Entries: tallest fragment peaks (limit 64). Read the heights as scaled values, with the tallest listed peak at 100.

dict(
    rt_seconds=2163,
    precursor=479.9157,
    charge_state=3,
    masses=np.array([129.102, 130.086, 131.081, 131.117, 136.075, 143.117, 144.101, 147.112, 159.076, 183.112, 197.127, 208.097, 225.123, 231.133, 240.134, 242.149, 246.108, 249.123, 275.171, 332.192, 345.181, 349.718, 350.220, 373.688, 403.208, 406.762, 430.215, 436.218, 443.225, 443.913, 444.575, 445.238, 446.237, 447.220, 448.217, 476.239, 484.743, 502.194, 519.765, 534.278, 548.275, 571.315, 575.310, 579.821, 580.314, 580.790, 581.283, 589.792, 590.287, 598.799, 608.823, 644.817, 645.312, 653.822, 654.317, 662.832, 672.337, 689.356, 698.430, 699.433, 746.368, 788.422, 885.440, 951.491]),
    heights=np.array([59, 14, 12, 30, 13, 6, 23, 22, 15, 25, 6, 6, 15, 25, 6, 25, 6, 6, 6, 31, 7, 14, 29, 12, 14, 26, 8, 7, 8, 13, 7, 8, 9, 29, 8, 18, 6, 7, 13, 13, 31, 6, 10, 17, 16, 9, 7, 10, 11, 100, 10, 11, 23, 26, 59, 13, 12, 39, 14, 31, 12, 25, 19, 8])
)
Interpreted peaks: 147.112 is y1, 275.171 is y2, 332.192 is y3, 447.220 is y4, 575.310 is y5, 689.356 is y6, 345.181 is y6++, 788.422 is y7, 951.491 is y8, 519.765 is y9++, 548.275 is y10++, 598.799 is y11++, 662.832 is y12++, 242.149 is b2, 129.102 is y1-H2O, 130.086 is y1-NH3, 672.337 is y6-NH3, 589.792 is y11-H2O++, 590.287 is y11-NH3++, 653.822 is y12-H2O++, 654.317 is y12-NH3++, 225.123 is b2-NH3, 131.081 is int TG-CO, 159.076 is int TG, 246.108 is int TGS, 136.075 is Imm-Y
Interpretation: LQTGSYVNKDGQK
ID confidence: 99%
Mods: none; Molecular formula: C61H100N18O22; Precursor error: -0.5 ppm; Explained intensity: 54%; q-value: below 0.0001; Measured neutral mass: 1436.725 Da; Order not shown by the fragments: none

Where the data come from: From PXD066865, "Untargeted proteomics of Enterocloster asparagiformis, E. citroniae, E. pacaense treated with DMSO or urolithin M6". Sample details: material: cell lysate; treatment: vehicle (DMSO); time: 4 h. The digestion used trypsin. Instrument for these spectra: Orbitrap Fusion.